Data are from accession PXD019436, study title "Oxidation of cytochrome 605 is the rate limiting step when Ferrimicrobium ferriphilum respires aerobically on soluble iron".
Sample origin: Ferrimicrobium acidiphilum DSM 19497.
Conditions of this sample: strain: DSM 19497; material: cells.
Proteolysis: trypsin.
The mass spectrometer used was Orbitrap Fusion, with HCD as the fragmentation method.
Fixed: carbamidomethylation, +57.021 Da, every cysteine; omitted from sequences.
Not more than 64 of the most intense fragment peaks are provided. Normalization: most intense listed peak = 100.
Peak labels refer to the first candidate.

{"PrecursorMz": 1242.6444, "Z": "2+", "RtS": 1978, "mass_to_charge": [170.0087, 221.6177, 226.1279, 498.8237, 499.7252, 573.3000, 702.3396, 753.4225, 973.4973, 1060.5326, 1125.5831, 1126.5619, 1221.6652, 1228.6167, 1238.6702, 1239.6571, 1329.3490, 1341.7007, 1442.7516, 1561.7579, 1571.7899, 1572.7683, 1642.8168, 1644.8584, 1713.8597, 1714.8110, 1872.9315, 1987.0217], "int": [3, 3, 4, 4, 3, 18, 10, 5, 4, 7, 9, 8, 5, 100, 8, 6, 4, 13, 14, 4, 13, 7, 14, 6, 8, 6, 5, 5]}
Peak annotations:
573.3000  y5
702.3396  y6
973.4973  y9
1060.5326  y10
1228.6167  y12
1341.7007  y13
1442.7516  y14
1571.7899  y15
1642.8168  y16
1713.8597  y17
753.4225  b8-H2O
1125.5831  b12-H2O
1126.5619  b12-NH3
1238.6702  b13-H2O
1239.6571  b13-NH3
Possible sequences:
- IITVADGTAAQ[Deamidated]TIPASGTIEPATER: 90%
Share of listed intensity explained: 80% | Source protein: Macrolide export protein MacA (macA, A0A0D8FQC7) | Position in protein: 44-68 | Precursor neutral mass: 2483.274 Da | Residues whose order the peaks leave open: I1-T8, P14-A15, G17-I19, P21-R25